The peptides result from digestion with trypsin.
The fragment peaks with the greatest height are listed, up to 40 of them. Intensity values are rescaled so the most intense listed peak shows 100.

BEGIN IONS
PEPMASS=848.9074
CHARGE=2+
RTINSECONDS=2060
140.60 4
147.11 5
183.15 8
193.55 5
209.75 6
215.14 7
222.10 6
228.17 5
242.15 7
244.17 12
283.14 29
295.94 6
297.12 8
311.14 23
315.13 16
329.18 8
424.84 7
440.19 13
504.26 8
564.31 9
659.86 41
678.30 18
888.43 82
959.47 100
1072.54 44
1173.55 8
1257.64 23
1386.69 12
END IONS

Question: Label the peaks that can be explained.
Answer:
147.11: y1
678.30: y6
888.43: y8
959.47: y9
1072.54: y10
1257.64: y12
1386.69: y13
311.14: b2
440.19: b3
283.14: a2
242.15: int QI
297.12: int EGQ-H2O
315.13: int EGQ

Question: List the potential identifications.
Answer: YFEGQIAPISEAEDK - 99%

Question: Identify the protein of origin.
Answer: RNA cytidine acetyltransferase 2 (At3g57940, Q9M2Q4), residues 639 to 653; it is shared, with other genes numbering 4.

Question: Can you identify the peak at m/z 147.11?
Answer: That's y1 at m/z 147.11, in other words the last residue (K), charge 1+.

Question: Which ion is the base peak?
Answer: The peak at m/z 959.47 is the ion y9, which here means the last 9 residues (APISEAEDK), charge 1+.